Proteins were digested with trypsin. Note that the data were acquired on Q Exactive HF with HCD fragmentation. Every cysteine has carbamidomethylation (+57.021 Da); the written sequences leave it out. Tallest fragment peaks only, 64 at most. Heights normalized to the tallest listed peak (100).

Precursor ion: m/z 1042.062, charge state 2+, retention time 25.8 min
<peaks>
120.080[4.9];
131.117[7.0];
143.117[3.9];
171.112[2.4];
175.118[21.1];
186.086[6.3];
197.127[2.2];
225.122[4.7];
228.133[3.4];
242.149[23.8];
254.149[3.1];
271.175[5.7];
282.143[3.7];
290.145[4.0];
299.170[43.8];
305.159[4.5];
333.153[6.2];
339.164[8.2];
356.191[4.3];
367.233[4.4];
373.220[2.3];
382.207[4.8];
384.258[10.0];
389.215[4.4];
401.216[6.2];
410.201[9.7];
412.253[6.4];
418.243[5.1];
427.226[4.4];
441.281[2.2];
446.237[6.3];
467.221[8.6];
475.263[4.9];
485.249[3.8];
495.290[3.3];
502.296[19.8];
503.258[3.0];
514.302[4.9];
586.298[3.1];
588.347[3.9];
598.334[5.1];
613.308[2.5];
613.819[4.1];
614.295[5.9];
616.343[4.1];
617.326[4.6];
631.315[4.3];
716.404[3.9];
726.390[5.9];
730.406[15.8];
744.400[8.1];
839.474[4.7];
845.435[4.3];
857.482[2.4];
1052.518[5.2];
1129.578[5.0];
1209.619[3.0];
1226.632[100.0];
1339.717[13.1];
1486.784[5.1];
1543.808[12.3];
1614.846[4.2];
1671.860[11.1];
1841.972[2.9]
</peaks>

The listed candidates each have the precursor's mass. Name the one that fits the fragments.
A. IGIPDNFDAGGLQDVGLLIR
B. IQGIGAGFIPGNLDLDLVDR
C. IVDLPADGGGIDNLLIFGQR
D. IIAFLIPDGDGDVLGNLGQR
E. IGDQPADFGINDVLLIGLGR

B - IQGIGAGFIPGNLDLDLVDR. In terms of matched b and y ions, the counts are 2 for A, 21 for B, 1 for C, 1 for D and 2 for E.

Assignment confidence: secure
Ions assigned: 1226.632 [y11]; 299.170 [b3]; 242.149 [b2]; 175.118 [y1]; 502.296 [y4]; 730.406 [y6]; 1339.717 [y12]; 1543.808 [y14]; 1671.860 [y16]; 384.258 [a4]; 744.400 [b8]; 412.253 [b4]; 186.086 [internal QG]; 333.153 [internal GAGF]; 726.390 [b8-H2O]; 271.175 [a3]; 1486.784 [y13]; 1129.578 [y10]; 120.080 [Imm-F]; 382.207 [internal IPGN]; 839.474 [b9-H2O]; 225.122 [b2-NH3]; 617.326 [y5]; 389.215 [y3]; 845.435 [y7]; 356.191 [internal QGIG]; 1614.846 [y15]; 613.819 [y11²⁺]; 290.145 [y2]; 716.404 [a8]; 143.117 [internal GI-CO]; 282.143 [b3-NH3]; 228.133 [internal NL]; 1841.972 [y18]; 171.112 [internal GI]; 857.482 [b9]